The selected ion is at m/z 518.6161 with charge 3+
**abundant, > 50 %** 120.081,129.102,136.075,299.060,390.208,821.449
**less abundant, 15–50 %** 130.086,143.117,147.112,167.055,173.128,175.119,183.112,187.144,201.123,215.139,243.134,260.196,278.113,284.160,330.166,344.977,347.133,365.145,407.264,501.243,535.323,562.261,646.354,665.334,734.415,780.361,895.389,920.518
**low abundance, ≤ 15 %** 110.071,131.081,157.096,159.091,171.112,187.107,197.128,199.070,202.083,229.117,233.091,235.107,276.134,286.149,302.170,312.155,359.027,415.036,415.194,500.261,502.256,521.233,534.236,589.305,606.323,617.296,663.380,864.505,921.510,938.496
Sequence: GVYNSLVSAQQFIK [confident, 99%]
Modified residues: none
Formula: C71H112N18O21
Calculated mass: 1552.8249 Da
Mass error: +1.0 ppm
Matched intensity: 42%
Measured neutral mass: 1552.826 Da
Fragment ions: 120.081 F immonium, 129.102 a2, 130.086 y1-NH3, 136.075 Y immonium, 147.112 y1, 157.096 b2, 260.196 y2, 347.133 internal YNS-H2O, 365.145 internal YNS, 407.264 y3, 415.194 internal SAQQ, 521.233 b5, 535.323 y4, 617.296 b6-NH3, 646.354 y5-NH3, 663.380 y5, 734.415 y6, 821.449 y7, 920.518 y8

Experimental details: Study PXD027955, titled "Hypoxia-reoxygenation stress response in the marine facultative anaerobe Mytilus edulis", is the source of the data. Sample from Mytilus edulis. The sample: material: digestive gland mitochondria; extract: phosphoprotein enrichment; treatment: normoxic control. Protease used: trypsin. Mass spectrometer used: Q Exactive.